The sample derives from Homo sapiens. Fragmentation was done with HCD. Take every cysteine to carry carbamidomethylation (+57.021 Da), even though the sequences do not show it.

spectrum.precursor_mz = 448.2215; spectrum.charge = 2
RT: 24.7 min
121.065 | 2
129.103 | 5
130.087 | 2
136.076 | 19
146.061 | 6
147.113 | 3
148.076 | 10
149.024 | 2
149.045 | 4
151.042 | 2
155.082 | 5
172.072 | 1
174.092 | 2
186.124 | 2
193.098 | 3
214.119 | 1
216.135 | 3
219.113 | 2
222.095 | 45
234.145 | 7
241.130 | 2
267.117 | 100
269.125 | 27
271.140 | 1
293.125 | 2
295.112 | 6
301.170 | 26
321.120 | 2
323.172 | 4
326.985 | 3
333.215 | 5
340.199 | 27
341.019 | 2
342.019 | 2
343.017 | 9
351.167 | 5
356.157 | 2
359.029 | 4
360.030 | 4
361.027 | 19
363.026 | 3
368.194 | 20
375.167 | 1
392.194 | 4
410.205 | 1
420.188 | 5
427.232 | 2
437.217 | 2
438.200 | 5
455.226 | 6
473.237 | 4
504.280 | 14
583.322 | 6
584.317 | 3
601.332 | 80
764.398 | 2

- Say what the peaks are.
  y1+ +K	147.11
y2+ +S	234.15
y3+ +V	333.22
y5+ +GN	504.28
y6+ +P	601.33
y6++	301.17
y7+ +Y	764.40
b2+ +MY	295.11
y1-H2O+	129.10
y1-NH3+	130.09
y2-H2O+	216.14
y6-H2O+	583.32
a2+	267.12
internal-PG	155.08
internal-GN	172.07
internal-NV-CO	186.12
internal-NV	214.12
internal-PGN	269.13
internal-GNV	271.14
internal-PGNV	368.19
internal-PGNVS	455.23
Imm-Y	136.08

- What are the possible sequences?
  MYPGNVSK
Posterior probability: 99%
Runners-up: none in contention

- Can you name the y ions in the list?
  y1, y2, y3, y5, y6 and y7.

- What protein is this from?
  DNA polymerase subunit gamma-2 (POLG2, Q9UHN1), residues 314 to 321.

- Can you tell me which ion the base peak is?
  The identity of the m/z 267.117 peak is a2+: the first 2 residues (MY), charge 1+, minus CO.

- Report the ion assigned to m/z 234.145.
  m/z 234.145 corresponds to y2+, i.e. the last 2 residues (SK), charge 1+.